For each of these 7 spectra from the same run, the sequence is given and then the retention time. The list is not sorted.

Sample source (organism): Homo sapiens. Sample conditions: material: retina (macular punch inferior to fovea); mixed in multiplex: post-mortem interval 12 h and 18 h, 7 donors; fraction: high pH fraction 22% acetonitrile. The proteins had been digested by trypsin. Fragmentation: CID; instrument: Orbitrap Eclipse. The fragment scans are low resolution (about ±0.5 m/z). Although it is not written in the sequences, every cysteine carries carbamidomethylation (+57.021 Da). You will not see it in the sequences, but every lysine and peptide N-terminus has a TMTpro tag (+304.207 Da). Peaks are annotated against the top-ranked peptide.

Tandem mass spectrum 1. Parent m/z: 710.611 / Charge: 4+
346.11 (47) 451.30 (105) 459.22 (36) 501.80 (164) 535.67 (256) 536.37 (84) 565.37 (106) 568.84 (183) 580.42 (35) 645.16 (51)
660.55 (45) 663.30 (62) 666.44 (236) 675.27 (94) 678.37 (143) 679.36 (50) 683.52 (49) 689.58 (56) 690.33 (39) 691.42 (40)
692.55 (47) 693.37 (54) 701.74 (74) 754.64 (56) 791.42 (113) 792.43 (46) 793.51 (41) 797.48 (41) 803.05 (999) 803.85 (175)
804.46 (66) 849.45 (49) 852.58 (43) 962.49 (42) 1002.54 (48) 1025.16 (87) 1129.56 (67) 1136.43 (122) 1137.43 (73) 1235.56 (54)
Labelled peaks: 451.30 -> y1, 580.42 -> y2, 803.05 -> y11++, 535.67 -> y11+++, 1025.16 -> y15++, 565.37 -> b2, 678.37 -> b3, 791.42 -> b4, 1235.56 -> b8, 690.33 -> y3-H2O, 691.42 -> y3-NH3, 1136.43 -> b7 or y7, 679.36 -> b3 13C, 792.43 -> b4 13C
Candidate: MEIIDDDVPSFHAHGYQEK
Probability: 0.99
Eluted at 64.4 min

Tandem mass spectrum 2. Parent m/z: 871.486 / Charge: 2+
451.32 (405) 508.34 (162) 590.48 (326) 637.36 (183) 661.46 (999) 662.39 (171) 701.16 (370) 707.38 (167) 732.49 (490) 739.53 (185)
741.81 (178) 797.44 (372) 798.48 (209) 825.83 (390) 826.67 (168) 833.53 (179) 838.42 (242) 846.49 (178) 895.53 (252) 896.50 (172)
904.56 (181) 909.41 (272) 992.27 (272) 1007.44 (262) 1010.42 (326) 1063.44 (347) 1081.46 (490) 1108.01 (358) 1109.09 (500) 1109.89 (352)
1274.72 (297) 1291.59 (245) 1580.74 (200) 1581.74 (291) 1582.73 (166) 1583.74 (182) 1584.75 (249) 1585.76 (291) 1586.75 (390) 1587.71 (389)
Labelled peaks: 451.32 -> y1, 661.46 -> y3, 732.49 -> y4, 833.53 -> y5, 904.56 -> y6, 707.38 -> b4, 838.42 -> b5, 909.41 -> b6, 1010.42 -> b7, 1081.46 -> b8, 1291.59 -> b10, 1063.44 -> b8-H2O, 662.39 -> y3 13C
Candidate: DESAMATAPIK
Probability: 0.99
Eluted at 48.0 min

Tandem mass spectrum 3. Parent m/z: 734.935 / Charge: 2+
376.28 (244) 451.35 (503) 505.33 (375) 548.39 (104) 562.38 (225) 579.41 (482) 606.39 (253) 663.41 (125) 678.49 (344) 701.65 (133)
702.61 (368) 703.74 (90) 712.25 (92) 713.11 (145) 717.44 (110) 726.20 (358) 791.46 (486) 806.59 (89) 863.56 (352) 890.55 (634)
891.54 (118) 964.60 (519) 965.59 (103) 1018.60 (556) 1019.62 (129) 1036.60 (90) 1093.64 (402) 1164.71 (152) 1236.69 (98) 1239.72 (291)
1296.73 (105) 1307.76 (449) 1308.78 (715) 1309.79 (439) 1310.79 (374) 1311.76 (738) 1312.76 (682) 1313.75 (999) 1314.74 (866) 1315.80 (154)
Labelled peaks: 451.35 -> y1, 579.41 -> y3, 678.49 -> y4, 965.59 -> y7, 1036.60 -> y8, 791.46 -> b5, 890.55 -> b6, 1018.60 -> b8, 562.38 -> y3-NH3, 726.20 -> precursor-H2O++, 891.54 -> b6 13C
Candidate: QATGEVAGK
Probability: 0.95
Eluted at 29.4 min

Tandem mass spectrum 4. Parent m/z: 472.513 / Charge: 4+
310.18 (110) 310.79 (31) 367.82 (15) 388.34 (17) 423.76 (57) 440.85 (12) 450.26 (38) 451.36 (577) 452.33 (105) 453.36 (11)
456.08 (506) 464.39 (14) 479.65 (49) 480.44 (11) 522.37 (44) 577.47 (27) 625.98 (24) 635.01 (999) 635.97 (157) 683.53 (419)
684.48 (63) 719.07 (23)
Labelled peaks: 451.36 -> y1, 522.37 -> y2, 310.18 -> y3++, 577.47 -> b7++, 635.01 -> b8++, 683.53 -> b9++, 719.07 -> b10++, 625.98 -> b8-H2O++, 452.33 -> y1 13C
Candidate: LM[Oxidation]HPQPEDPAK
Probability: 0.98
Eluted at 34.0 min

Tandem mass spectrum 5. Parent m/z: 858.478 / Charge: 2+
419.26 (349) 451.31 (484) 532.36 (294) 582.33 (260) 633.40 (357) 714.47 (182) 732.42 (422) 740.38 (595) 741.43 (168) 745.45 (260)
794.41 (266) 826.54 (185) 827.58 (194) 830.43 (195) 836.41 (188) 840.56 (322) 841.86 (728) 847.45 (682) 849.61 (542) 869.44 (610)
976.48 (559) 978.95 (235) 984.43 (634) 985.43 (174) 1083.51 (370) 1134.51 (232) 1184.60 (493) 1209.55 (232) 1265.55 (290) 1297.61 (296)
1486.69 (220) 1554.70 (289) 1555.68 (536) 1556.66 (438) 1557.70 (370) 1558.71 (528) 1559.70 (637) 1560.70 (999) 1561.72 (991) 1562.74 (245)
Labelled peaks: 451.31 -> y1, 582.33 -> y2, 740.38 -> y4, 869.44 -> y5, 984.43 -> y6, 1083.51 -> y7, 1184.60 -> y8, 1297.61 -> y9, 419.26 -> b1, 532.36 -> b2, 633.40 -> b3, 732.42 -> b4, 847.45 -> b5, 976.48 -> b6, 1134.51 -> b8, 1265.55 -> b9, 714.47 -> b4-H2O, 830.43 -> b5-NH3, 849.61 -> precursor-H2O++, 741.43 -> y4 13C, 985.43 -> y6 13C
Candidate: NLTVDEGTMK
Probability: 0.99
Eluted at 49.0 min

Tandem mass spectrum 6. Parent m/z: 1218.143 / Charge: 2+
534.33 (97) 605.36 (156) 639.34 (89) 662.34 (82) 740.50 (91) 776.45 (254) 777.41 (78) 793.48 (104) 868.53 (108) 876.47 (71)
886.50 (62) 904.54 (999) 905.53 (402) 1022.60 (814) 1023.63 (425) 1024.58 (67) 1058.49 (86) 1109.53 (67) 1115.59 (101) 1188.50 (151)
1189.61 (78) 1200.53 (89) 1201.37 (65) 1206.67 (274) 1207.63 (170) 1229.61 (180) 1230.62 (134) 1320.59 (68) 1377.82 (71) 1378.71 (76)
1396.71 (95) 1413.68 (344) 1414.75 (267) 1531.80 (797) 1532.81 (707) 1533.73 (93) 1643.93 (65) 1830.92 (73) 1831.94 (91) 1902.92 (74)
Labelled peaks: 639.34 -> y3, 740.50 -> y4, 868.53 -> y6, 1022.60 -> y8, 1109.53 -> y9, 1206.67 -> y10, 1320.59 -> y11, 1377.82 -> y12, 1531.80 -> y14, 1830.92 -> y17, 534.33 -> b3, 605.36 -> b4, 662.34 -> b5, 776.45 -> b6, 904.54 -> b7, 1058.49 -> b9, 1115.59 -> b10, 1229.61 -> b11, 1413.68 -> b13, 793.48 -> y5-H2O, 886.50 -> b7-H2O, 1396.71 -> b13-NH3, 876.47 -> a7, 777.41 -> b6 13C, 905.53 -> b7 13C, 1023.63 -> y8 13C, 1207.63 -> y10 13C, 1230.62 -> b11 13C, 1378.71 -> y12 13C, 1414.75 -> b13 13C, 1532.81 -> y14 13C, 1831.94 -> y17 13C
Candidate: SAAAGNQPGGNPSPGGATTSK
Probability: 0.99
Eluted at 30.6 min

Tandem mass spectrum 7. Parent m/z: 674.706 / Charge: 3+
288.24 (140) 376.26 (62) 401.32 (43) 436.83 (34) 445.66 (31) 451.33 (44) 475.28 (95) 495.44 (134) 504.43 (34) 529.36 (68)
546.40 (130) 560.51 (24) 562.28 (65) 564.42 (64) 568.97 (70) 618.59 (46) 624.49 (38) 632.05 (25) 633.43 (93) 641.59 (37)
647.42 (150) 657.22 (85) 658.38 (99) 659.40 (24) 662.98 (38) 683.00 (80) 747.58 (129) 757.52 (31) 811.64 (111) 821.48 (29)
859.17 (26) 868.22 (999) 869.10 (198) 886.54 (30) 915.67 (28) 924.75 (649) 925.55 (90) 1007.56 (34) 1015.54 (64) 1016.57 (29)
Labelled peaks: 288.24 -> y2, 401.32 -> y3, 529.36 -> y4, 658.38 -> y5, 757.52 -> y6, 886.54 -> y7, 1015.54 -> y8, 564.42 -> b3, 821.48 -> b6, 1007.56 -> b8, 504.43 -> b8++, 568.97 -> b9++, 633.43 -> b10++, 683.00 -> b11++, 747.58 -> b12++, 811.64 -> b13++, 868.22 -> b14++, 924.75 -> b15++, 475.28 -> b2-H2O, 546.40 -> b3-H2O, 495.44 -> b8-H2O++, 624.49 -> b10-H2O++, 859.17 -> b14-H2O++, 915.67 -> b15-H2O++, 1016.57 -> y8 13C
Candidate: TSALGSSVEEVEQLIR
Probability: 0.99
Eluted at 89.0 min